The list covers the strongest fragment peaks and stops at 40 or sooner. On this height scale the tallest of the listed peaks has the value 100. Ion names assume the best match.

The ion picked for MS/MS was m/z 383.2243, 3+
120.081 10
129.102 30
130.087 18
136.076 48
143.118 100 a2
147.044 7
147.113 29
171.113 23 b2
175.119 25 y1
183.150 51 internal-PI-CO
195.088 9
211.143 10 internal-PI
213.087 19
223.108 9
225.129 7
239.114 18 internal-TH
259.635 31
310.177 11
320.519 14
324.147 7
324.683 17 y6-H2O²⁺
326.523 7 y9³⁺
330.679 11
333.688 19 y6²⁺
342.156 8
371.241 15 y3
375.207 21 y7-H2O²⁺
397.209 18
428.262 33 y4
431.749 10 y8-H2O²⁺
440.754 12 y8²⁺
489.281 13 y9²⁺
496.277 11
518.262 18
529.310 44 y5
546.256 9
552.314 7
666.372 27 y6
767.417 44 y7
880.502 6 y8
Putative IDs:
1) AVPITHTGPVR: very high
Modified residues: none | Chemical formula: C51H86N16O14 | Theoretical neutral mass: 1146.6509 Da | Precursor error: +0.1 ppm | Share of listed intensity explained: 60% | Taxon: Bombyx mori | Order not shown by the fragments: A1-V2, P9-V10

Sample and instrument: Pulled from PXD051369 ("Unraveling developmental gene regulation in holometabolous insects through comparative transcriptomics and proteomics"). The material is from Bombyx mori. Peptides were produced with trypsin as the protease. The instrument was Orbitrap Exploris 480, and the fragmentation method was HCD.